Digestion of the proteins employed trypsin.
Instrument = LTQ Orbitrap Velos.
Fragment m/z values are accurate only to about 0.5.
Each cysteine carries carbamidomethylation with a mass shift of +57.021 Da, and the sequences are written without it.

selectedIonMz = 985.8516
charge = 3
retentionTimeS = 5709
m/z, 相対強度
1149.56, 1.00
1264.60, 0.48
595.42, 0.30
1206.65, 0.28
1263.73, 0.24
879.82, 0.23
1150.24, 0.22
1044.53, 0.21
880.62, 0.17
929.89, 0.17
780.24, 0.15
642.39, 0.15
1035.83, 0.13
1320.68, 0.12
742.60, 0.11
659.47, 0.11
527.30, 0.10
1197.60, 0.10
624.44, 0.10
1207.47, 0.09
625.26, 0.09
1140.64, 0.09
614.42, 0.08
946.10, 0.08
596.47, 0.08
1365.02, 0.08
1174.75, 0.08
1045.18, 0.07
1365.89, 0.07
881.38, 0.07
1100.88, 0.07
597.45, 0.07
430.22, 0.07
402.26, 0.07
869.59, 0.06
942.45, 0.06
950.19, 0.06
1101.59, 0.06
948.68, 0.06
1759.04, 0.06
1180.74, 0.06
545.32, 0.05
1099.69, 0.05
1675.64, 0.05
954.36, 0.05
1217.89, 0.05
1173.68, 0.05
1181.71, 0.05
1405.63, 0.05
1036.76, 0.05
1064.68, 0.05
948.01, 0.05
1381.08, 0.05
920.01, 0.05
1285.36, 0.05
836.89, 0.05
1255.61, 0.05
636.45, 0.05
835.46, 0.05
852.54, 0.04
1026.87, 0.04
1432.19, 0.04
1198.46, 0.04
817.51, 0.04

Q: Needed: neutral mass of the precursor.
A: From (m/z − 1.00728) × 3 we get 2954.533 Da.

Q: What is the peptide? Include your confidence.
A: {"SDNLDNPIQTVSLGQSLFFHFPPLLR": "99%"}

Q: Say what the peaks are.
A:
595.42 y5
742.60 y6
879.82 y7
1026.87 y8
1173.68 y9
780.24 y13²⁺
1759.04 y15
929.89 y16²⁺
1044.53 y18²⁺
1100.88 y19²⁺
1149.56 y20²⁺
1206.65 y21²⁺
1263.73 y22²⁺
1320.68 y23²⁺
430.22 b4
545.32 b5
659.47 b6
869.59 b8
1197.60 b11
835.46 b16²⁺
527.30 b5-H2O
642.39 b6-NH3
852.54 b8-NH3
1180.74 b11-NH3
596.47 y5 M+1
1181.71 b11-NH3 M+1
1198.46 b11 M+1

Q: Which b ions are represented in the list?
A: b4, b5, b6, b8, b11 and b16.

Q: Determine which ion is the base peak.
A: The ion y20²⁺ accounts for m/z 1149.56: the last 20 residues (PIQTVSLGQSLFFHFPPLLR), charge 2+.

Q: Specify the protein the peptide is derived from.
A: Uncharacterized protein (LOC101111247, A0AC11D4E2), residues 1080 to 1105 (shared; other genes: 1).